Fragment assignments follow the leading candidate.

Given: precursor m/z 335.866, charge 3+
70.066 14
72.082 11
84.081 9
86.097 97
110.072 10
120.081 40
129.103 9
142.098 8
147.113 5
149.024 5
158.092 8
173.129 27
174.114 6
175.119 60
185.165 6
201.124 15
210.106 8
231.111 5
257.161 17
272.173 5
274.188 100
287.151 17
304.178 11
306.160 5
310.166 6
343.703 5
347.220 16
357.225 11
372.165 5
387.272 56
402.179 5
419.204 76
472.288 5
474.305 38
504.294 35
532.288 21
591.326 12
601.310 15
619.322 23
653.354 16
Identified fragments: 175.119 is y1 +R, 274.188 is y2 +V, 387.272 is y3 +I, 474.305 is y4 +S, 304.178 is b2 +FR, 419.204 is b3 +D, 210.106 is b3++, 532.288 is b4 +L, 619.322 is b5 +S, 310.166 is b5++, 158.092 is y1-NH3, 257.161 is y2-NH3, 287.151 is b2-NH3, 402.179 is b3-NH3, 601.310 is b5-H2O, 504.294 is a4, 591.326 is a5, 173.129 is int(LS-CO), 201.124 is int(LS), 72.082 is V immonium, 86.097 is L/I immonium, 120.081 is F immonium
Best hit: FRDLSIVR - 0.99
Formula: C45H76N14O12
Share of listed intensity explained: 83%
Cleavages seen: 6 of 7
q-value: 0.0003
Measured neutral mass: 1004.576 Da
Residues whose order the peaks leave open: F1-R2

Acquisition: The sample comes from Verticillium dahliae JR2. Sample details: strain: JR2; material: mycelium; medium: potato dextrose medium; time: 72 h growth; extract: GFP-Trap affinity pull-down. Digestion enzyme: trypsin. MS/MS acquired on Q Exactive HF. Fragments with a clear isotope pattern were recalculated as singly charged ions.